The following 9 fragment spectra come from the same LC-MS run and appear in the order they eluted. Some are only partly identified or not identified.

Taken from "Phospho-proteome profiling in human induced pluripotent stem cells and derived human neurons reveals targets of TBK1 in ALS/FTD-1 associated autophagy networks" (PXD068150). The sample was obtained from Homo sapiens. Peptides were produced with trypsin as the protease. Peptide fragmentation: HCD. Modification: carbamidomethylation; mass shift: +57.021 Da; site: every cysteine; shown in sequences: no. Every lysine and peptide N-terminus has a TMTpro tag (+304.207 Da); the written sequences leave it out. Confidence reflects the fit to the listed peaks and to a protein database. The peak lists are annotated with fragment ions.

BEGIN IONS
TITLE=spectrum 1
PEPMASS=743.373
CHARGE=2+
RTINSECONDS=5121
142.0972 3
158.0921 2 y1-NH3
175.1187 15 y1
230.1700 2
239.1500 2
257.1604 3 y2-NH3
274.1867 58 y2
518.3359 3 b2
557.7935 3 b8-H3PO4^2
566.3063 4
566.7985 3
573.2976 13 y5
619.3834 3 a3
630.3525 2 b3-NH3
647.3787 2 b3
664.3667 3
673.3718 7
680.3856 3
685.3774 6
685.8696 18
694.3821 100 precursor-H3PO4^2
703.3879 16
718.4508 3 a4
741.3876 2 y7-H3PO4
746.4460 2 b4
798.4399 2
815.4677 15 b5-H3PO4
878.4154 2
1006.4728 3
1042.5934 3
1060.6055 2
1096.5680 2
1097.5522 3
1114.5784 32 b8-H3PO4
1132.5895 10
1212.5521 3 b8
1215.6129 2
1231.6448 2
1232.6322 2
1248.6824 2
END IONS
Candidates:
* GREVS(+79.97)PSDVR: 0.99
Monoisotopic mass: 1484.7309 Da; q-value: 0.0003; Stretches of unproven order: G1-R2, P6-D8

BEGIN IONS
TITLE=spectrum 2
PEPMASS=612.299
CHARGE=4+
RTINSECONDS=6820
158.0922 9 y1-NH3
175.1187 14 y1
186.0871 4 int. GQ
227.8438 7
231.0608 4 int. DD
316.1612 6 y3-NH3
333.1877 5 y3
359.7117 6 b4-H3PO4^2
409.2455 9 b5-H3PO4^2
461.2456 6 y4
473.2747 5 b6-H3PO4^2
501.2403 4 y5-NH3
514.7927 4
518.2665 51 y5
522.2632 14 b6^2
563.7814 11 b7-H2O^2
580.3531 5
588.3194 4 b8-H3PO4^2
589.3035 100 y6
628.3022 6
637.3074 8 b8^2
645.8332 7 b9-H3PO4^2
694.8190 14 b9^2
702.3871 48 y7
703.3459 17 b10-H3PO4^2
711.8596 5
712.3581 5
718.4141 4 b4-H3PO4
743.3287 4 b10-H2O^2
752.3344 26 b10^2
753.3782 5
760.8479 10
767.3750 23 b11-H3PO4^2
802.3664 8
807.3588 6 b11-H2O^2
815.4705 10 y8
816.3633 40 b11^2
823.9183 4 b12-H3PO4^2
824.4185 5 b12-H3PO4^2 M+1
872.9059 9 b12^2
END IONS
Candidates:
* S(+79.97)RTSVQTEDDQLIAGQSAR: 0.40
* SRTS(+79.97)VQTEDDQLIAGQSAR: 0.35
* SRT(+79.97)SVQTEDDQLIAGQSAR: 0.15
The doubt is over which residue is modified.

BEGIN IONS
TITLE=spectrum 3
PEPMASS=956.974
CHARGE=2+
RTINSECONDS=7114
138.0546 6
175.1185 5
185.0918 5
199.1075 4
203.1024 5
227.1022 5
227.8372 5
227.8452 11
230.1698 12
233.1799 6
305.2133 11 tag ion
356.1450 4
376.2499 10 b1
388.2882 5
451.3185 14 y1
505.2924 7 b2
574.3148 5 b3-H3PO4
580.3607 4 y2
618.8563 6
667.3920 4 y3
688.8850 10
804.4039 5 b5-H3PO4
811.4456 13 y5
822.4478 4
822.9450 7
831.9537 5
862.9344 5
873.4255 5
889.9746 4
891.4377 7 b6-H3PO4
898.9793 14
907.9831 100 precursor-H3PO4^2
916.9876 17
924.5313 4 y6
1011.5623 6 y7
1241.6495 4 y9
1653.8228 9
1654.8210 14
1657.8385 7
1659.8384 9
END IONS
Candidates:
* AES(+79.97)TESIGSSEK: 0.95
Monoisotopic mass: 1911.9324 Da; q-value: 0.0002; Stretches of unproven order: T4-E5, G8-S9

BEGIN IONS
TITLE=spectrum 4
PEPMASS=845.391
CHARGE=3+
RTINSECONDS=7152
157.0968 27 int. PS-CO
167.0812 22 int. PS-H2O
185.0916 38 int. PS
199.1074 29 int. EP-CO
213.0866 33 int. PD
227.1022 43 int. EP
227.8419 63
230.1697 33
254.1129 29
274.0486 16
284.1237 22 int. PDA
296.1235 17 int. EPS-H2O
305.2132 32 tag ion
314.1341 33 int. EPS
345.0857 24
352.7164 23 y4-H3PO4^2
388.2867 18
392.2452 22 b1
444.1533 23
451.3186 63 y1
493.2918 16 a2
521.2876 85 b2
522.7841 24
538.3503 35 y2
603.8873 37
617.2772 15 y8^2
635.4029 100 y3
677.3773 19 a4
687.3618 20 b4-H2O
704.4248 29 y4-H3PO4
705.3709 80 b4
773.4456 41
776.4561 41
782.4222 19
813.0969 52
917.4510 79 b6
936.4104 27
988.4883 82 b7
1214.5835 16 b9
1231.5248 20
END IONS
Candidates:
* SEPSPDAPESPSSCS(+79.97)PSK: 0.98
Monoisotopic mass: 2533.1541 Da; Stretches of unproven order: P3-S4, P5-D6, P8-E9, P11-S15

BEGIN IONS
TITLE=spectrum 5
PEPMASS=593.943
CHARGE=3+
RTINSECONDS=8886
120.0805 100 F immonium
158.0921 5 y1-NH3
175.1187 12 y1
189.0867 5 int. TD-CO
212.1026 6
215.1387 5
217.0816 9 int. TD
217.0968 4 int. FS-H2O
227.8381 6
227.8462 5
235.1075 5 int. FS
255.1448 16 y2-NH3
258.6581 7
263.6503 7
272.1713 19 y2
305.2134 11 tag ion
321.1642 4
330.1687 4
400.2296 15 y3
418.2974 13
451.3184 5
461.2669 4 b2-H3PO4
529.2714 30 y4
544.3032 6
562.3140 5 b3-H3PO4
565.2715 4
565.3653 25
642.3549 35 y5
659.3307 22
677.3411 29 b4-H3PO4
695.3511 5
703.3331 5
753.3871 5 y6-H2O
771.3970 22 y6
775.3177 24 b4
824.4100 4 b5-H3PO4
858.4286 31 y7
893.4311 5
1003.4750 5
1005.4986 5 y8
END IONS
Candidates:
* SS(+79.97)TDFSELEQPR: 0.55
* S(+79.97)STDFSELEQPR: 0.40
* SST(+79.97)DFSELEQPR: 0.05
The doubt is over which residue is modified.

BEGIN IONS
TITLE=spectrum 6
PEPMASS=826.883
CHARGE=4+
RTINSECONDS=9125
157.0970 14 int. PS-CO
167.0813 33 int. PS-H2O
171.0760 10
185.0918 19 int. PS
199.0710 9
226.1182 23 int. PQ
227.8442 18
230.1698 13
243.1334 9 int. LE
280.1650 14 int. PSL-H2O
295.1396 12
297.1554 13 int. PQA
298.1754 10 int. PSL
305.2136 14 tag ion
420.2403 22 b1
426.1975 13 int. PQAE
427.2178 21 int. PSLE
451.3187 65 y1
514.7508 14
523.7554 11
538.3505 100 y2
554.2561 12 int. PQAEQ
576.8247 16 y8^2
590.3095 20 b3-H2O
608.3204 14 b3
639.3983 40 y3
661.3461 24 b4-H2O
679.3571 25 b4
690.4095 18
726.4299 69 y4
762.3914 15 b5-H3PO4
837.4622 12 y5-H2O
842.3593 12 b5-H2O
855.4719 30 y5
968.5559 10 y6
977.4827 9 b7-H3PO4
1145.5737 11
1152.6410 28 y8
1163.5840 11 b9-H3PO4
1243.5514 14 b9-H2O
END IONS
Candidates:
* DTSAT(+79.97)SQSVNGS(+79.97)PQAEQPSLESTSK: 0.40
* DTSATS(+79.97)QSVNGS(+79.97)PQAEQPSLESTSK: 0.35
* DTSATSQS(+79.97)VNGS(+79.97)PQAEQPSLESTSK: 0.10
The doubt is over which residue is modified.

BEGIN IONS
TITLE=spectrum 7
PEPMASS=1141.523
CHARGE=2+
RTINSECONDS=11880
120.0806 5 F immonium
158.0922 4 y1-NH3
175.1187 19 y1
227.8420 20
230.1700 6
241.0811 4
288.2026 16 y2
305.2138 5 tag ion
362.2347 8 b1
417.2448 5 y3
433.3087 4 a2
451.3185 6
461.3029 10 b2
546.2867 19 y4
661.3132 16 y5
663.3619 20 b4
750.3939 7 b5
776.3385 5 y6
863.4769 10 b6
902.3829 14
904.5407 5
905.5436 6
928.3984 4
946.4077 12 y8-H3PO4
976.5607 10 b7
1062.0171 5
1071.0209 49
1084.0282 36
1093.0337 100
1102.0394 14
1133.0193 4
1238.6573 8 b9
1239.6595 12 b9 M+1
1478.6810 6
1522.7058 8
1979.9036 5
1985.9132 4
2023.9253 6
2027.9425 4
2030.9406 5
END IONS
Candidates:
* GVSDSLLFDTS(+79.97)DDEELR: 0.75
* GVSDSLLFDT(+79.97)SDDEELR: 0.25
The doubt is over which residue is modified.

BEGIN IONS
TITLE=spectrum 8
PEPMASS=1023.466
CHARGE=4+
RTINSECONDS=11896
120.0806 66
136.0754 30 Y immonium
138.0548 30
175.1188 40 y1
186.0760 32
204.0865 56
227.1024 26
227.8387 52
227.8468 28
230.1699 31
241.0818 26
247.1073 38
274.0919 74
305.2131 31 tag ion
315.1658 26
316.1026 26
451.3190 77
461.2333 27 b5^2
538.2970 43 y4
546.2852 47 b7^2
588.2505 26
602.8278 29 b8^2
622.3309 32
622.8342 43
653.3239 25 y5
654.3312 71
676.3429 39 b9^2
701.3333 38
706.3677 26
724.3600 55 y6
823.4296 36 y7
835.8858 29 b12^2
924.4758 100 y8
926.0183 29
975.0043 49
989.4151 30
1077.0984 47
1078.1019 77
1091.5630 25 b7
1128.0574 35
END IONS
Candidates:
* RTDEDAVLM(+15.99)DGM(+15.99)TES(+79.97)DTASVNENGLVTVADYISR: 0.35
* RTDEDAVLM(+15.99)DGM(+15.99)TESDTAS(+79.97)VNENGLVTVADYISR: 0.25
* RTDEDAVLM(+15.99)DGM(+15.99)TESDT(+79.97)ASVNENGLVTVADYISR: 0.15
* RTDEDAVLM(+15.99)DGM(+15.99)T(+79.97)ESDTASVNENGLVTVADYISR: 0.15
The doubt is over which residue is modified.

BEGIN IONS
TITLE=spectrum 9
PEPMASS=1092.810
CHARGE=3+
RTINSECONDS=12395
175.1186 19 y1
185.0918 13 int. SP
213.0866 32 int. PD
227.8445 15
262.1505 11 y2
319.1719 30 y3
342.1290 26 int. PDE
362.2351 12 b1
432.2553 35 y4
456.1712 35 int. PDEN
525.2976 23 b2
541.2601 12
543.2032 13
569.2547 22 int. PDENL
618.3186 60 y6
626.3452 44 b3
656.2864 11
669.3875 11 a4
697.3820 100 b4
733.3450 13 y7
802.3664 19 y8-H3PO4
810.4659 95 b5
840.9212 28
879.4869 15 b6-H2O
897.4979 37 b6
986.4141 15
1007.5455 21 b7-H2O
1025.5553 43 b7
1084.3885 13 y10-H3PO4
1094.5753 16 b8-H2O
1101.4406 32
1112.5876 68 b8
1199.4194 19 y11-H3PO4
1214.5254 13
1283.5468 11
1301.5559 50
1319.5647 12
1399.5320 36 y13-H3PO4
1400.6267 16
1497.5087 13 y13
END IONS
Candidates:
* GYTALSQSPDENLVSLDS(+79.97)DS(+79.97)DGELGSR: 0.99
Monoisotopic mass: 3275.4081 Da; Stretches of unproven order: P9-V14, S15-S20, G22-E23